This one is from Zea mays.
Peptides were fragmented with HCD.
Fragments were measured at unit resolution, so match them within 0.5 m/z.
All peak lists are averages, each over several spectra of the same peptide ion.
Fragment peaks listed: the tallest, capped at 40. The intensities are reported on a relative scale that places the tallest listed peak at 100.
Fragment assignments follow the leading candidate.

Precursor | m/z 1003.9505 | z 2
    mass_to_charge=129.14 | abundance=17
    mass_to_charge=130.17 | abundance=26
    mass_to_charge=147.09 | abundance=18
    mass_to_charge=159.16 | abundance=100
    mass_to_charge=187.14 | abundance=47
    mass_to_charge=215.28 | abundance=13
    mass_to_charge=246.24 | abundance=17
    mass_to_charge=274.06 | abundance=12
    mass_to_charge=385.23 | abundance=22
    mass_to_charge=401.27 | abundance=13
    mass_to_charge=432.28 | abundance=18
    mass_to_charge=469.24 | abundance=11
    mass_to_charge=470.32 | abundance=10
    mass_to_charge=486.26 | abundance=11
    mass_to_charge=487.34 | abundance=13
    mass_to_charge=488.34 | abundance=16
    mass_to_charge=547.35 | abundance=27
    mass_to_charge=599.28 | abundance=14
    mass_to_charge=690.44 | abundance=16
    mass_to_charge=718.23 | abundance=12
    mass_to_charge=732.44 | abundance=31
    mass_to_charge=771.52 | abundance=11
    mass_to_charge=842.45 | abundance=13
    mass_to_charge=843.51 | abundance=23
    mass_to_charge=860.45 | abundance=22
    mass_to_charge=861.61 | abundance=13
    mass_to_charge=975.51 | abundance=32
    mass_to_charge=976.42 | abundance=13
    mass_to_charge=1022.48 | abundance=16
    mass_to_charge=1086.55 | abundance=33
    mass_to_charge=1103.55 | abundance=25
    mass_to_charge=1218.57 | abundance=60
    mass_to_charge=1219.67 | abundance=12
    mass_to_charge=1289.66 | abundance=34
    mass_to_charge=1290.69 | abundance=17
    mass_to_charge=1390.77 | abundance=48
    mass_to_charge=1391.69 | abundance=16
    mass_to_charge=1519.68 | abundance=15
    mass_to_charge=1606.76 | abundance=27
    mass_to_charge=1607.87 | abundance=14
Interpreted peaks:
y1 +K 147.09
y2 +V 246.24
y4 +GE 432.28
y5 +D 547.35
y7 +GQ 732.44
y8 +Q 860.45
y9 +D 975.51
y10 +Q 1103.55
y11 +D 1218.57
y12 +A 1289.66
y13 +T 1390.77
y14 +E 1519.68
y15 +S 1606.76
b2 +TL 215.28
b3 +W 401.27
b4 +S 488.34
y1-H2O 129.14
y1-NH3 130.17
y8-H2O 842.45
y8-NH3 843.51
y10-NH3 1086.55
b5-H2O 599.28
b7-H2O 771.52
a2 187.14
a6 690.44
immonium W 159.16
y8 isotope 861.61
y9 isotope 976.42
y11 isotope 1219.67
y12 isotope 1290.69
y13 isotope 1391.69
y15 isotope 1607.87
Putative IDs:
1) TLWSETADQDQGQDGEVK, 0.99
Modifications: none | Chemical formula: C83H127N23O35 | Theoretical neutral mass: 2005.8865 Da | Intensity explained: 88% | Residues the ladder does not order: T1-L2, G12-Q13, G15-E16